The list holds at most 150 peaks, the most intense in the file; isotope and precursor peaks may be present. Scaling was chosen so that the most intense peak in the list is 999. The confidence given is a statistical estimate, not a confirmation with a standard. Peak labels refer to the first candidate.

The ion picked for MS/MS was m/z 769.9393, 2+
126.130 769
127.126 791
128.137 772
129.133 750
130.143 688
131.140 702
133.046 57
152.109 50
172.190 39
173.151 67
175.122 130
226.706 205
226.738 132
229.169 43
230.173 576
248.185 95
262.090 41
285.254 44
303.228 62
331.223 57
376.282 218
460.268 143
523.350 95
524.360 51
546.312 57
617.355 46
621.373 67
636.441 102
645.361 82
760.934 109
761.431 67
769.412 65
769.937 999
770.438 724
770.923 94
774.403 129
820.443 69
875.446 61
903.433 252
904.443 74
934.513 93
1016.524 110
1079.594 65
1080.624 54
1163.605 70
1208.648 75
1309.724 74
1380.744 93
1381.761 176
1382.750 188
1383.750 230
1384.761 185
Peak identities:
  376.282 y(1)+
  523.350 y(2)+
  636.441 y(3)+
  1079.594 y(7)+
  1208.648 y(8)+
  331.223 b(1)+
  460.268 b(2)+
  645.361 b(4)+
  774.403 b(5)+
  903.433 b(6)+
  1016.524 b(7)+
  1163.605 b(8)+
  303.228 a(1)+
  546.312 a(3)+
  617.355 a(4)+
  875.446 a(6)+
  760.934 prec-H2O++
  769.937 prec++
  230.173 whole tag
  126.130 reporter ion
  127.126 reporter ion
  128.137 reporter ion
  129.133 reporter ion
  130.143 reporter ion
  131.140 reporter ion
  524.360 y(2)+ isotope
  761.431 prec-H2O++ isotope
  770.438 prec++ isotope
  904.443 b(6)+ isotope
Candidate peptides:
1. [+229.1629]-TENAEEIFK[+229.1629] | 99%
Modified residues: a TMT 6/10/11-plex tag on the N-terminus and a TMT 6/10/11-plex tag on K9 | Precursor mass error: +16.0 ppm | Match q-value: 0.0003 | Neutral mass: 1537.864 Da

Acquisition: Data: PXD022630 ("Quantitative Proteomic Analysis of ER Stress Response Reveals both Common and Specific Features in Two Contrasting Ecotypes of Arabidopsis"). Sample species: Arabidopsis thaliana. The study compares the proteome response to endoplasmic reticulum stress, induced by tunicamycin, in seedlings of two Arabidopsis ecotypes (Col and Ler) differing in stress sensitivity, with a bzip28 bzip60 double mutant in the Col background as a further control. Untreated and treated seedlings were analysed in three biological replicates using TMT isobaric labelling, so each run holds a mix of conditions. Conditions of this sample: material: whole seedlings. Proteins were proteolysed with trypsin. MS2 spectra: HCD, acquired on Q Exactive.